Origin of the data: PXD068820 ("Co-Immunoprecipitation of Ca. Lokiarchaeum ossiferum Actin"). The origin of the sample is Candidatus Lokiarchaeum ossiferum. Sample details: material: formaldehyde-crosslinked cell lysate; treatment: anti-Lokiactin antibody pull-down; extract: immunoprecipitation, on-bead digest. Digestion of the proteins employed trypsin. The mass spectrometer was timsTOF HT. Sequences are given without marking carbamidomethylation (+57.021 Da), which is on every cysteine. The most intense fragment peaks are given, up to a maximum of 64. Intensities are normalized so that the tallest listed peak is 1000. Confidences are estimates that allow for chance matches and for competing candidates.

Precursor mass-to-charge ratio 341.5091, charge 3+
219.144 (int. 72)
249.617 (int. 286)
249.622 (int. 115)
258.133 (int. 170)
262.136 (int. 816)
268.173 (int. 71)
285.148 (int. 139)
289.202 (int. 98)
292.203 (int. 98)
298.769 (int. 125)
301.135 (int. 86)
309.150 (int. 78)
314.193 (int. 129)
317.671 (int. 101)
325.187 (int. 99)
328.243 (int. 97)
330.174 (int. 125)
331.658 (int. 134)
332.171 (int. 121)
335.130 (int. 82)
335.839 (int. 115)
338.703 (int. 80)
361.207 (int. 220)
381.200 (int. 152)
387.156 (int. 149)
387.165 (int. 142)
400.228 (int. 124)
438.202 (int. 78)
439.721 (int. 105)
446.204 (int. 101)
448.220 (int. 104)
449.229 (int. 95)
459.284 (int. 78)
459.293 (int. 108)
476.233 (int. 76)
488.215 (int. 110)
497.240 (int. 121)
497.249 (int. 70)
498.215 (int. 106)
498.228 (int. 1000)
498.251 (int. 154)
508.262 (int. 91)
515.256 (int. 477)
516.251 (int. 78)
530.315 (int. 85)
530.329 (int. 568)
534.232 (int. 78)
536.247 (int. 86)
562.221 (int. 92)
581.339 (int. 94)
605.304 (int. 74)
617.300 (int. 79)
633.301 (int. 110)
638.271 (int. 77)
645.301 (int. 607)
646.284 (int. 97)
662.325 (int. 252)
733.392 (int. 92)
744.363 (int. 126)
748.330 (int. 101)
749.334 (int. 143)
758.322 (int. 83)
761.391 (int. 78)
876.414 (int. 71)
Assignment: KRDDFVDK (confidence 90%)
PTMs: none; Molecular formula: C44H71N13O15; Monoisotopic mass: 1021.5193 Da; Precursor error: -13.5 ppm; From protein: Uncharacterized protein (NEF87_001843, A0ABY6HQE2); Position in protein: 227-234; Order not fixed by the main ion series: K1-D3
Ions assigned:
249.617 → b4-17(2+)
258.133 → b4(2+)
262.136 → y2
268.173 → b2-17
335.839 → p-17(3+)
361.207 → y3
381.200 → b6(2+)
400.228 → b3
497.249 → b4-18
498.228 → b4-17
515.256 → b4
534.232 → int RDDF
645.301 → b5-17
662.325 → b5
733.392 → a6
744.363 → b6-17
761.391 → b6
876.414 → b7